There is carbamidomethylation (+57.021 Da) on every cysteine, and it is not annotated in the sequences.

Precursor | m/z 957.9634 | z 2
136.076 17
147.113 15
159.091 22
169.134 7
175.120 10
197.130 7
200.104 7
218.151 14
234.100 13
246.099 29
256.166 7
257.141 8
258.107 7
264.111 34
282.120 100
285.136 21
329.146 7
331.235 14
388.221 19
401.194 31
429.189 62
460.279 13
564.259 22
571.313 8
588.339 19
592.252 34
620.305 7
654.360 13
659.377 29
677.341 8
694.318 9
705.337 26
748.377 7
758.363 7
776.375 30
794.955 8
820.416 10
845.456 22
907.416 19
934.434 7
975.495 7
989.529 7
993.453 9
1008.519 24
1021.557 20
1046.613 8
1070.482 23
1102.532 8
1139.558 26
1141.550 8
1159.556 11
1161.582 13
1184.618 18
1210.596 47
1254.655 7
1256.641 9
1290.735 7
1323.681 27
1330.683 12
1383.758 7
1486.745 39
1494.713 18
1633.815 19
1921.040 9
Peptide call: GSHFYLAMYWAQELAK - almost certain
Modifications: none
Chemical formula: C91H127N21O23S
Observed mass: 1913.912 Da
Stretches of unproven order: G1-H3
Matched peaks: 282.120 = b3+; 429.189 = b4+; 1210.596 = y10+; 1486.745 = y12+; 264.111 = b3-H2O+; 592.252 = b5+; 401.194 = a4+; 776.375 = b7+; 659.377 = y6+; 1323.681 = y11+; 1139.558 = y9+; 705.337 = b6+; 1008.519 = y8+; 1070.482 = b9+; 564.259 = a5+; 845.456 = y7+; 159.091 = immonium W; 285.136 = int(HF); 1633.815 = y13+; 907.416 = b8+; 588.339 = y5+; 136.076 = immonium Y; 147.113 = y1+; 331.235 = y3+; 218.151 = y2+; 460.279 = y4+; 257.141 = int(HF-CO); 571.313 = y5-NH3+; 677.341 = a6+; 758.363 = b7-H2O+; 329.146 = int(AQE); 748.377 = a7+; 200.104 = int(AQ)

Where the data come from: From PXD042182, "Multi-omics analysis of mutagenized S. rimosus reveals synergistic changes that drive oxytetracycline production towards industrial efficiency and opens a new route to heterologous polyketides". The sample was taken from Streptomyces rimosus subsp. rimosus. Experimental condition: material: cells. Cleavage enzyme: trypsin. MS used: Q Exactive HF. The peak lists were processed by MaxQuant, which moves fragments of known charge to their 1+ m/z.